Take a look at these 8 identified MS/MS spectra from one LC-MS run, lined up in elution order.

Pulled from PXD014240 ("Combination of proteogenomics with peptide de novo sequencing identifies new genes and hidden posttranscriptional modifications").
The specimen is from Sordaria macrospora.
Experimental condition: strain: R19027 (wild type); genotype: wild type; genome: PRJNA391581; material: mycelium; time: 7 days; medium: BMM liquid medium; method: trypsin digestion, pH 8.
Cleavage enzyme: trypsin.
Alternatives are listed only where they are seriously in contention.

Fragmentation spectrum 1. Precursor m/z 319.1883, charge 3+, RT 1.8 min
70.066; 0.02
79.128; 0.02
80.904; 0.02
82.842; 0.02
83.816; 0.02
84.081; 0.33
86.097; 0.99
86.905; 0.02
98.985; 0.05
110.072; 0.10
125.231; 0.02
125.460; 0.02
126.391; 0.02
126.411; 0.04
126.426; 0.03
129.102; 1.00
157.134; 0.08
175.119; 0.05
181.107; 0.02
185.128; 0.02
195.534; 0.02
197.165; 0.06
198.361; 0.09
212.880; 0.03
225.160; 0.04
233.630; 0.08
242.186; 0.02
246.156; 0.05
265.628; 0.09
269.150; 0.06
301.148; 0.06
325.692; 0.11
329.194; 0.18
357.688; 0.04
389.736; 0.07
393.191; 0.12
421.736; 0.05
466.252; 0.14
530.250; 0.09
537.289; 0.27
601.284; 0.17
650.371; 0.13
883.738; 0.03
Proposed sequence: LKLAHM[+15.9949]AR
How sure: very strong
Peak labels:
70.066; 0.02 n/a
79.128; 0.02 n/a
80.904; 0.02 n/a
82.842; 0.02 n/a
83.816; 0.02 n/a
84.081; 0.33 imm. K-NH3
86.097; 0.99 imm. L/I
86.905; 0.02 n/a
98.985; 0.05 n/a
110.072; 0.10 imm. H
125.231; 0.02 n/a
125.460; 0.02 n/a
126.391; 0.02 n/a
126.411; 0.04 n/a
126.426; 0.03 n/a
129.102; 1.00 n/a
157.134; 0.08 n/a
175.119; 0.05 y1
181.107; 0.02 n/a
185.128; 0.02 n/a
195.534; 0.02 n/a
197.165; 0.06 n/a
198.361; 0.09 n/a
212.880; 0.03 n/a
225.160; 0.04 b2-NH3
233.630; 0.08 y4-CH4SO²⁺
242.186; 0.02 b2
246.156; 0.05 y2
265.628; 0.09 y4²⁺
269.150; 0.06 y5-CH4SO²⁺
301.148; 0.06 y5²⁺
325.692; 0.11 y6-CH4SO²⁺
329.194; 0.18 y3-CH4SO
357.688; 0.04 y6²⁺
389.736; 0.07 y7-CH4SO²⁺
393.191; 0.12 y3
421.736; 0.05 y7²⁺
466.252; 0.14 y4-CH4SO
530.250; 0.09 y4
537.289; 0.27 y5-CH4SO
601.284; 0.17 y5
650.371; 0.13 y6-CH4SO
883.738; 0.03 n/a

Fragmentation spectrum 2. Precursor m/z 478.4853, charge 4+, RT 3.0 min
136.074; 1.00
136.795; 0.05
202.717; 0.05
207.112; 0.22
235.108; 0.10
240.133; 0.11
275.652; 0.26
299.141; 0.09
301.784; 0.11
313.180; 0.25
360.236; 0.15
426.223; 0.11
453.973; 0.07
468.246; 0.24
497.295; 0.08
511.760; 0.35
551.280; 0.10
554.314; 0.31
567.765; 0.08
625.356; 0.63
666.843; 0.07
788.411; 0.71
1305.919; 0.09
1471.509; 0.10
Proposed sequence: QKEVM[+15.9949]QEAYYAGHGRK
How sure: strong
Peak labels:
136.074; 1.00 imm. Y
136.795; 0.05 n/a
202.717; 0.05 n/a
207.112; 0.22 int AY-CO
235.108; 0.10 int AY
240.133; 0.11 b2-NH3
275.652; 0.26 n/a
299.141; 0.09 n/a
301.784; 0.11 n/a
313.180; 0.25 y6²⁺
360.236; 0.15 y3
426.223; 0.11 n/a
453.973; 0.07 n/a
468.246; 0.24 b4-NH3
497.295; 0.08 y4
511.760; 0.35 y9²⁺
551.280; 0.10 n/a
554.314; 0.31 y5
567.765; 0.08 y10-NH3²⁺
625.356; 0.63 y6
666.843; 0.07 n/a
788.411; 0.71 y7
1305.919; 0.09 n/a
1471.509; 0.10 n/a

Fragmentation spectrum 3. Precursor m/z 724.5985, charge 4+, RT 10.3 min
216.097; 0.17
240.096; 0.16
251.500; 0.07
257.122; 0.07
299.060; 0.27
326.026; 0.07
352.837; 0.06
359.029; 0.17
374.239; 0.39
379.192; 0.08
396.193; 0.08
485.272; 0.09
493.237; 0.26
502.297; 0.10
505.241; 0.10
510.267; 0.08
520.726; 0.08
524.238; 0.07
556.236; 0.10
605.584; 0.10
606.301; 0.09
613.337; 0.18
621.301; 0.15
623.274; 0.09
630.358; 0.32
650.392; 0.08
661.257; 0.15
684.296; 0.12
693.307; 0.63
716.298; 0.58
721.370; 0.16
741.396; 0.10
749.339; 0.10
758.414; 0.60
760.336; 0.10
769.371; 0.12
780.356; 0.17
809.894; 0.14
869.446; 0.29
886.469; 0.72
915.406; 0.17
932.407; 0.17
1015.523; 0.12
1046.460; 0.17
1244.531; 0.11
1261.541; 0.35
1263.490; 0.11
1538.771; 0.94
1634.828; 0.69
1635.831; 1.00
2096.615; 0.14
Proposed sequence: TTM[+15.9949]THTATANTNPPPSNQQQQQQGGIK
How sure: strong
Peak labels:
216.097; 0.17 n/a
240.096; 0.16 n/a
251.500; 0.07 n/a
257.122; 0.07 n/a
299.060; 0.27 n/a
326.026; 0.07 n/a
352.837; 0.06 n/a
359.029; 0.17 n/a
374.239; 0.39 y4
379.192; 0.08 n/a
396.193; 0.08 n/a
485.272; 0.09 y5-NH3
493.237; 0.26 int PPPSN
502.297; 0.10 y5
505.241; 0.10 n/a
510.267; 0.08 n/a
520.726; 0.08 n/a
524.238; 0.07 n/a
556.236; 0.10 n/a
605.584; 0.10 n/a
606.301; 0.09 n/a
613.337; 0.18 y6-NH3
621.301; 0.15 int PPPSNQ
623.274; 0.09 n/a
630.358; 0.32 y6
650.392; 0.08 n/a
661.257; 0.15 n/a
684.296; 0.12 n/a
693.307; 0.63 n/a
716.298; 0.58 n/a
721.370; 0.16 n/a
741.396; 0.10 y7-NH3
749.339; 0.10 n/a
758.414; 0.60 y7
760.336; 0.10 b7
769.371; 0.12 n/a
780.356; 0.17 n/a
809.894; 0.14 n/a
869.446; 0.29 y8-NH3
886.469; 0.72 y8
915.406; 0.17 n/a
932.407; 0.17 b9
1015.523; 0.12 n/a
1046.460; 0.17 b10
1244.531; 0.11 b12-NH3
1261.541; 0.35 b12
1263.490; 0.11 n/a
1538.771; 0.94 n/a
1634.828; 0.69 y15
1635.831; 1.00 y15 iso1
2096.615; 0.14 n/a

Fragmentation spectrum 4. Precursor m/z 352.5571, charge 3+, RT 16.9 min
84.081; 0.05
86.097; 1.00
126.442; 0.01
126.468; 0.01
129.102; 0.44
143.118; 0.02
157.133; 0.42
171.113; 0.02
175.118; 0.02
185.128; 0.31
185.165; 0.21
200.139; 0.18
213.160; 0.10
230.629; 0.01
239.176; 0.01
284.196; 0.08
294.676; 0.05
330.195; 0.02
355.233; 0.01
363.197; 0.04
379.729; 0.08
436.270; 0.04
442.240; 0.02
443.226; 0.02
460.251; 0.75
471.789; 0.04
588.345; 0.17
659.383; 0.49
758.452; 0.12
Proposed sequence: LALVAKPTSR
How sure: very strong
Peak labels:
84.081; 0.05 imm. K-NH3
86.097; 1.00 imm. L/I
126.442; 0.01 n/a
126.468; 0.01 n/a
129.102; 0.44 n/a
143.118; 0.02 int VA-CO
157.133; 0.42 a2
171.113; 0.02 int VA
175.118; 0.02 y1
185.128; 0.31 b2
185.165; 0.21 int LV-CO
200.139; 0.18 int AK
213.160; 0.10 int LV
230.629; 0.01 y4²⁺
239.176; 0.01 n/a
284.196; 0.08 int ALV
294.676; 0.05 y5²⁺
330.195; 0.02 y6²⁺
355.233; 0.01 int ALVA
363.197; 0.04 y3
379.729; 0.08 y7²⁺
436.270; 0.04 y8²⁺
442.240; 0.02 y4-H2O
443.226; 0.02 y4-NH3
460.251; 0.75 y4
471.789; 0.04 y9²⁺
588.345; 0.17 y5
659.383; 0.49 y6
758.452; 0.12 y7

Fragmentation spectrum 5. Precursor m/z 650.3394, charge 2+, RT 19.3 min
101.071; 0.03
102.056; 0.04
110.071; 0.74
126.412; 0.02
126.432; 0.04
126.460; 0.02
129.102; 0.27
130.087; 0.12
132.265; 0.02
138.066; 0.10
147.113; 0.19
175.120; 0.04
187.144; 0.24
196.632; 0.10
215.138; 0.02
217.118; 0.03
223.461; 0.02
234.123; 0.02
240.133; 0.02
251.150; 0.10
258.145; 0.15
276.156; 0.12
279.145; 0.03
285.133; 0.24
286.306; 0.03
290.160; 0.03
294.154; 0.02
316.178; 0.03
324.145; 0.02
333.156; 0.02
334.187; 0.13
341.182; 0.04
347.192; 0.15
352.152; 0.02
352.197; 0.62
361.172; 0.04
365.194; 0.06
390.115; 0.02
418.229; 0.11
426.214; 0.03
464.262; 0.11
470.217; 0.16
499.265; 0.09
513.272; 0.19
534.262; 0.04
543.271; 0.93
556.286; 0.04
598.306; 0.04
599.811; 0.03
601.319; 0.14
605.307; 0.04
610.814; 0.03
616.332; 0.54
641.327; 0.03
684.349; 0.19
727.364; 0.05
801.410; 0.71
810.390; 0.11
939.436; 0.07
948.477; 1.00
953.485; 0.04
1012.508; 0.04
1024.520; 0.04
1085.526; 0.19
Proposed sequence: TLHFGQPTAAEK
How sure: very strong
Peak labels:
101.071; 0.03 imm. Q
102.056; 0.04 imm. E
110.071; 0.74 imm. H
126.412; 0.02 n/a
126.432; 0.04 n/a
126.460; 0.02 n/a
129.102; 0.27 y1-H2O
130.087; 0.12 y1-NH3
132.265; 0.02 n/a
138.066; 0.10 n/a
147.113; 0.19 y1
175.120; 0.04 n/a
187.144; 0.24 a2
196.632; 0.10 n/a
215.138; 0.02 b2
217.118; 0.03 n/a
223.461; 0.02 n/a
234.123; 0.02 n/a
240.133; 0.02 n/a
251.150; 0.10 int LH
258.145; 0.15 y2-H2O
276.156; 0.12 y2
279.145; 0.03 n/a
285.133; 0.24 int HF
286.306; 0.03 n/a
290.160; 0.03 n/a
294.154; 0.02 n/a
316.178; 0.03 n/a
324.145; 0.02 n/a
333.156; 0.02 int FGQ
334.187; 0.13 b3-H2O
341.182; 0.04 int PTAA
347.192; 0.15 y3
352.152; 0.02 n/a
352.197; 0.62 b3
361.172; 0.04 n/a
365.194; 0.06 n/a
390.115; 0.02 n/a
418.229; 0.11 y4
426.214; 0.03 n/a
464.262; 0.11 n/a
470.217; 0.16 int HFGQ
499.265; 0.09 b4
513.272; 0.19 n/a
534.262; 0.04 y10-H2O²⁺
543.271; 0.93 y10²⁺
556.286; 0.04 b5
598.306; 0.04 n/a
599.811; 0.03 y11²⁺
601.319; 0.14 n/a
605.307; 0.04 n/a
610.814; 0.03 n/a
616.332; 0.54 y6
641.327; 0.03 precursor-H2O²⁺
684.349; 0.19 b6
727.364; 0.05 y7-NH3
801.410; 0.71 y8
810.390; 0.11 n/a
939.436; 0.07 n/a
948.477; 1.00 y9
953.485; 0.04 b9
1012.508; 0.04 n/a
1024.520; 0.04 b10
1085.526; 0.19 y10

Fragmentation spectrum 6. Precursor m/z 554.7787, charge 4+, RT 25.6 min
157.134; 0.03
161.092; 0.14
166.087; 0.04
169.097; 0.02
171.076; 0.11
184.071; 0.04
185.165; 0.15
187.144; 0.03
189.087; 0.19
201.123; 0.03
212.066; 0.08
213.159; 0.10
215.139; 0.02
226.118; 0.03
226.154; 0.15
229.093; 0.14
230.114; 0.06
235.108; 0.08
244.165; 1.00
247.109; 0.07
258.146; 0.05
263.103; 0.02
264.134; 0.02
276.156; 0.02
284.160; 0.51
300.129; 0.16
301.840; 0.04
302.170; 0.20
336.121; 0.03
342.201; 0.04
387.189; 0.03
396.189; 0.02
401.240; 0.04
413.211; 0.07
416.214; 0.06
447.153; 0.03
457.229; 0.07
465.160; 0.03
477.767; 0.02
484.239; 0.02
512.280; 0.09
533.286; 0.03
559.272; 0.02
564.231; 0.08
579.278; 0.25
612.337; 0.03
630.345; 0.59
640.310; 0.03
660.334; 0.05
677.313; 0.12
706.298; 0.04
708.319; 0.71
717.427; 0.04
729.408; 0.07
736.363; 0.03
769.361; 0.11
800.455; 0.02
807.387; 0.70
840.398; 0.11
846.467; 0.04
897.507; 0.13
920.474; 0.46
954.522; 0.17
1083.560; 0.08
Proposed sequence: NNAIVM[+15.9949]SSATQEGPAVPKEEK
How sure: very strong
Peak labels:
157.134; 0.03 n/a
161.092; 0.14 n/a
166.087; 0.04 n/a
169.097; 0.02 n/a
171.076; 0.11 n/a
184.071; 0.04 n/a
185.165; 0.15 n/a
187.144; 0.03 n/a
189.087; 0.19 n/a
201.123; 0.03 n/a
212.066; 0.08 b2-NH3
213.159; 0.10 n/a
215.139; 0.02 n/a
226.118; 0.03 int GPA
226.154; 0.15 n/a
229.093; 0.14 b2
230.114; 0.06 n/a
235.108; 0.08 n/a
244.165; 1.00 n/a
247.109; 0.07 n/a
258.146; 0.05 y2-H2O
263.103; 0.02 n/a
264.134; 0.02 n/a
276.156; 0.02 y2
284.160; 0.51 n/a
300.129; 0.16 b3
301.840; 0.04 n/a
302.170; 0.20 n/a
336.121; 0.03 n/a
342.201; 0.04 n/a
387.189; 0.03 y3-H2O
396.189; 0.02 b4-NH3
401.240; 0.04 n/a
413.211; 0.07 b4
416.214; 0.06 n/a
447.153; 0.03 n/a
457.229; 0.07 n/a
465.160; 0.03 n/a
477.767; 0.02 y9²⁺
484.239; 0.02 int PKEE
512.280; 0.09 b5
533.286; 0.03 y4
559.272; 0.02 n/a
564.231; 0.08 n/a
579.278; 0.25 n/a
612.337; 0.03 y5-H2O
630.345; 0.59 y5
640.310; 0.03 n/a
660.334; 0.05 n/a
677.313; 0.12 n/a
706.298; 0.04 n/a
708.319; 0.71 n/a
717.427; 0.04 n/a
729.408; 0.07 y6
736.363; 0.03 n/a
769.361; 0.11 n/a
800.455; 0.02 y7
807.387; 0.70 n/a
840.398; 0.11 n/a
846.467; 0.04 n/a
897.507; 0.13 y8
920.474; 0.46 n/a
954.522; 0.17 y9
1083.560; 0.08 y10

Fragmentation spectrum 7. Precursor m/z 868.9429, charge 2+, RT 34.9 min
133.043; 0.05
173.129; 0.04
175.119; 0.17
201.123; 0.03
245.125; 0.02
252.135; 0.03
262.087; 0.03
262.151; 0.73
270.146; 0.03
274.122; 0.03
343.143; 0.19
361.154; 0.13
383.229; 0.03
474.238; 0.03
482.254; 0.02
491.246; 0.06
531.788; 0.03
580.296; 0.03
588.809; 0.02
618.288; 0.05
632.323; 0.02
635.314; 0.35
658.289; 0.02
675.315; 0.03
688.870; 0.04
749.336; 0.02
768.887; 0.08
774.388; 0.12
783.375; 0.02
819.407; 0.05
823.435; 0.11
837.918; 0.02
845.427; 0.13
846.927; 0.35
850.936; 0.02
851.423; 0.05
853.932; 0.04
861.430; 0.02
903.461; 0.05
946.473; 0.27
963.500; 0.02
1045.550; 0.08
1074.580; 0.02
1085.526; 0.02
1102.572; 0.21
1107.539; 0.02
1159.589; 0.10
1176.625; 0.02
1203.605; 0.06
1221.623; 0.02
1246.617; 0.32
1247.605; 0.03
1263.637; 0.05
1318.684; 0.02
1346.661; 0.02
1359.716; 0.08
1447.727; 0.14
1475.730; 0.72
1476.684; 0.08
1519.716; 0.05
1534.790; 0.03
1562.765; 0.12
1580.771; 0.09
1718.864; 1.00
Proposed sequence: VTC[+57.0215]ISNVTARPFESR
How sure: very strong
Peak labels:
133.043; 0.05 imm. C(cam)
173.129; 0.04 a2
175.119; 0.17 y1
201.123; 0.03 b2
245.125; 0.02 y2-NH3
252.135; 0.03 n/a
262.087; 0.03 int TC[+57.0215]
262.151; 0.73 y2
270.146; 0.03 n/a
274.122; 0.03 int C[+57.0215]I
343.143; 0.19 b3-H2O
361.154; 0.13 b3
383.229; 0.03 n/a
474.238; 0.03 b4
482.254; 0.02 y8²⁺
491.246; 0.06 n/a
531.788; 0.03 y9²⁺
580.296; 0.03 y10-NH3²⁺
588.809; 0.02 y10²⁺
618.288; 0.05 y5-NH3
632.323; 0.02 y11²⁺
635.314; 0.35 y5
658.289; 0.02 b6-NH3
675.315; 0.03 b6
688.870; 0.04 y12²⁺
749.336; 0.02 n/a
768.887; 0.08 y13²⁺
774.388; 0.12 b7
783.375; 0.02 n/a
819.407; 0.05 y14²⁺
823.435; 0.11 n/a
837.918; 0.02 n/a
845.427; 0.13 y7-NH3
846.927; 0.35 n/a
850.936; 0.02 n/a
851.423; 0.05 n/a
853.932; 0.04 n/a
861.430; 0.02 n/a
903.461; 0.05 n/a
946.473; 0.27 b9
963.500; 0.02 y8
1045.550; 0.08 y9-NH3
1074.580; 0.02 n/a
1085.526; 0.02 n/a
1102.572; 0.21 b10
1107.539; 0.02 n/a
1159.589; 0.10 y10-NH3
1176.625; 0.02 n/a
1203.605; 0.06 n/a
1221.623; 0.02 n/a
1246.617; 0.32 y11-NH3
1247.605; 0.03 n/a
1263.637; 0.05 y11
1318.684; 0.02 n/a
1346.661; 0.02 n/a
1359.716; 0.08 n/a
1447.727; 0.14 a13
1475.730; 0.72 b13
1476.684; 0.08 n/a
1519.716; 0.05 n/a
1534.790; 0.03 n/a
1562.765; 0.12 b14
1580.771; 0.09 n/a
1718.864; 1.00 n/a

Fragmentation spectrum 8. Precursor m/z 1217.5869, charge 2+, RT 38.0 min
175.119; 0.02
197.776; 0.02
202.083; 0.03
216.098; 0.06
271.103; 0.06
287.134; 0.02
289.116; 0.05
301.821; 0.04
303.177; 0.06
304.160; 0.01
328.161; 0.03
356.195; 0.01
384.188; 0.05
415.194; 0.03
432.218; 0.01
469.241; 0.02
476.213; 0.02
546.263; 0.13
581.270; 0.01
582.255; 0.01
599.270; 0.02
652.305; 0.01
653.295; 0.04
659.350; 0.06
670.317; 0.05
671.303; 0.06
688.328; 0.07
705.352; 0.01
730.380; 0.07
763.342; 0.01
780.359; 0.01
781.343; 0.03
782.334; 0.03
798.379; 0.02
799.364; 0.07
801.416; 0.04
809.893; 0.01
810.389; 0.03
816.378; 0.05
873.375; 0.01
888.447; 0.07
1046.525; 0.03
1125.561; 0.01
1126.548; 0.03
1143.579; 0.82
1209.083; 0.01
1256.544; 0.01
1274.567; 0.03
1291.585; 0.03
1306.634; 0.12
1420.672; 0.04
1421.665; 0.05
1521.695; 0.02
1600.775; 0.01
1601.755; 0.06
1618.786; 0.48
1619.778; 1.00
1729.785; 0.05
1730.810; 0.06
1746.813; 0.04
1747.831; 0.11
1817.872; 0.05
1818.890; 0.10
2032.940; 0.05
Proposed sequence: SNSISQAQPTNYPGTSAAINEQR
How sure: very strong
Peak labels:
175.119; 0.02 y1
197.776; 0.02 n/a
202.083; 0.03 b2
216.098; 0.06 int SQ
271.103; 0.06 b3-H2O
287.134; 0.02 int SQA
289.116; 0.05 b3
301.821; 0.04 n/a
303.177; 0.06 y2
304.160; 0.01 n/a
328.161; 0.03 int QAQ
356.195; 0.01 n/a
384.188; 0.05 b4-H2O
415.194; 0.03 y3-NH3
432.218; 0.01 y3
469.241; 0.02 n/a
476.213; 0.02 int PTNY
546.263; 0.13 y4
581.270; 0.01 n/a
582.255; 0.01 n/a
599.270; 0.02 b6-H2O
652.305; 0.01 n/a
653.295; 0.04 n/a
659.350; 0.06 y5
670.317; 0.05 b7-H2O
671.303; 0.06 b7-NH3
688.328; 0.07 b7
705.352; 0.01 n/a
730.380; 0.07 y6
763.342; 0.01 n/a
780.359; 0.01 n/a
781.343; 0.03 n/a
782.334; 0.03 n/a
798.379; 0.02 b8-H2O
799.364; 0.07 b8-NH3
801.416; 0.04 y7
809.893; 0.01 y15²⁺
810.389; 0.03 n/a
816.378; 0.05 b8
873.375; 0.01 n/a
888.447; 0.07 y8
1046.525; 0.03 y10
1125.561; 0.01 y11-H2O
1126.548; 0.03 y11-NH3
1143.579; 0.82 y11
1209.083; 0.01 precursor-NH3²⁺
1256.544; 0.01 n/a
1274.567; 0.03 b12-NH3
1291.585; 0.03 b12
1306.634; 0.12 y12
1420.672; 0.04 y13
1421.665; 0.05 y13 iso1
1521.695; 0.02 n/a
1600.775; 0.01 y15-H2O
1601.755; 0.06 y15-NH3
1618.786; 0.48 y15
1619.778; 1.00 n/a
1729.785; 0.05 y16-NH3
1730.810; 0.06 n/a
1746.813; 0.04 y16
1747.831; 0.11 n/a
1817.872; 0.05 y17
1818.890; 0.10 y17 iso1
2032.940; 0.05 y19